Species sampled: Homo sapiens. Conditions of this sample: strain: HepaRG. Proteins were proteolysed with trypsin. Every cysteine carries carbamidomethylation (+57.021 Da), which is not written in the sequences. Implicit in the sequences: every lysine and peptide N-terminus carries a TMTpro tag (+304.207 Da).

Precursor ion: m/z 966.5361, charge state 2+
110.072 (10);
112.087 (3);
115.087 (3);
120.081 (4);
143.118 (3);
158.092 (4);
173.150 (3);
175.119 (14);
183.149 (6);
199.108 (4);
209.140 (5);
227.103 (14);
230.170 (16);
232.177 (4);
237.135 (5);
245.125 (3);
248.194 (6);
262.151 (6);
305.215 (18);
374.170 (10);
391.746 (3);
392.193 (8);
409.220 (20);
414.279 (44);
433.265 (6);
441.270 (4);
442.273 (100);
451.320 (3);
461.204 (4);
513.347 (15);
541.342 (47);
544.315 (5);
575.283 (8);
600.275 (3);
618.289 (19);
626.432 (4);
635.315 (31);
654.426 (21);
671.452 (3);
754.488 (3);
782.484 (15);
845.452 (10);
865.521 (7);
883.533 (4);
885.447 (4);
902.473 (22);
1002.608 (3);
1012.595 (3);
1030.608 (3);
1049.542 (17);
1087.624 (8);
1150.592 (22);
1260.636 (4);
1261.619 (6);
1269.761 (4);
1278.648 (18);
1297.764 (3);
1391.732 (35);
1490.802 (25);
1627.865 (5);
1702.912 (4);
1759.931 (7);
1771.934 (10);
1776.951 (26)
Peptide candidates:
* HVLQTFGPIPEFSR (confident, 99%)
Chemical formula: C84[13C]7H139N21[15N]2O23; Error: -0.7 ppm; Matched intensity: 82%; Organism: Homo sapiens; Measured neutral mass: 1931.058 Da
Assignments: 110.072 imm. H, 112.087 imm. R-NH3, 120.081 imm. F, 158.092 y1-NH3, 175.119 y1, 199.108 PE-CO internal, 227.103 PE internal, 245.125 y2-NH3, 262.151 y2, 305.215 cleaved tag, 374.170 PEF internal, 392.193 y3-NH3, 409.220 y3, 414.279 a1, 442.273 b1, 461.204 PEFS internal, 513.347 a2, 541.342 b2, 544.315 b7++, 618.289 y5-NH3, 626.432 a3, 635.315 y5, 654.426 b3, 754.488 a4, 782.484 b4, 845.452 y7, 865.521 b5-H2O, 883.533 b5, 885.447 y8-NH3, 902.473 y8, 1002.608 a6, 1012.595 b6-H2O, 1030.608 b6, 1049.542 y9, 1087.624 b7, 1150.592 y10, 1260.636 y11-H2O, 1261.619 y11-NH3, 1269.761 a9, 1278.648 y11, 1297.764 b9, 1391.732 y12, 1490.802 y13